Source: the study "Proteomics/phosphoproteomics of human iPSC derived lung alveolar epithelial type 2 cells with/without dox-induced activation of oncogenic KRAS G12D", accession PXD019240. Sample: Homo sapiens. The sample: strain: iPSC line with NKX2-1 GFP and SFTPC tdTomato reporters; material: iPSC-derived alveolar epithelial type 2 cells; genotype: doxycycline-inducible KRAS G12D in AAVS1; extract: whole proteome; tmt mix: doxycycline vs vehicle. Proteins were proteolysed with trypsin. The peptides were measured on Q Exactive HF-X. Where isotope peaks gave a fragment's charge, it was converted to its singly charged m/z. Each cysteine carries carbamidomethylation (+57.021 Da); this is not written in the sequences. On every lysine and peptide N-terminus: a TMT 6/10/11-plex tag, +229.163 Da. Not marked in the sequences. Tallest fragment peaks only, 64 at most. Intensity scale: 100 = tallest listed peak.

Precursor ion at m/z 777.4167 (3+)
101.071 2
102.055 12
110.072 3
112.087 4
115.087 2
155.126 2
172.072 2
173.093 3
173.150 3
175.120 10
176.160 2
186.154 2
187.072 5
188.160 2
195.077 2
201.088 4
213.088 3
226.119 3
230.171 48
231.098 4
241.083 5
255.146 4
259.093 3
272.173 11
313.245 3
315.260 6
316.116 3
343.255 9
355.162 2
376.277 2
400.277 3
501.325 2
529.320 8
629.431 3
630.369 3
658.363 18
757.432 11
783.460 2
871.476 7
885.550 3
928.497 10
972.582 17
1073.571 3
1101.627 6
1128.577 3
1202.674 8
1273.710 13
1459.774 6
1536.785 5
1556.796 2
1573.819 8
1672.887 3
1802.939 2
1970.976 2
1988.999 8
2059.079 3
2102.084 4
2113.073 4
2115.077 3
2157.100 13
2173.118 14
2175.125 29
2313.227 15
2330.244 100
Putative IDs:
1. LGEEVNGEATESQQKPR (confident)
Chemical formula: C92[13C]8H166N26[15N]2O35; Precursor mass error: +0.1 ppm; Matched intensity: 68%; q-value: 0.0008; Protein: Exonuclease 3'-5' domain-containing protein 2 (EXD2, Q9NVH0); Residues: 300-316; Order taken from the database: none
Peak annotations:
101.071 2 Imm-Q
102.055 12 Imm-E
110.072 3 ?
112.087 4 Imm-R-NH3
115.087 2 ?
155.126 2 ?
172.072 2 ?
173.093 3 ?
173.150 3 ?
175.120 10 y1+
176.160 2 ?
186.154 2 ?
187.072 5 ?
188.160 2 ?
195.077 2 ?
201.088 4 ?
213.088 3 ?
226.119 3 ?
230.171 48 whole tag
231.098 4 ?
241.083 5 ?
255.146 4 y2-NH3+
259.093 3 ?
272.173 11 y2+
313.245 3 ?
315.260 6 a1+
316.116 3 internal-GEE
343.255 9 b1+
355.162 2 ?
376.277 2 ?
400.277 3 b2+
501.325 2 a3+
529.320 8 b3+
629.431 3 y3+
630.369 3 a4+
658.363 18 b4+
757.432 11 b5+
783.460 2 ?
871.476 7 b6+
885.550 3 y5+
928.497 10 b7+
972.582 17 y6+
1073.571 3 ?
1101.627 6 y7+
1128.577 3 b9+
1202.674 8 y8+
1273.710 13 y9+
1459.774 6 y11+
1536.785 5 ?
1556.796 2 y12-NH3+
1573.819 8 y12+
1672.887 3 y13+
1802.939 2 ?
1970.976 2 y16-NH3+
1988.999 8 ?
2059.079 3 b15+
2102.084 4 ?
2113.073 4 ?
2115.077 3 ?
2157.100 13 ?
2173.118 14 ?
2175.125 29 ?
2313.227 15 ?
2330.244 100 prec+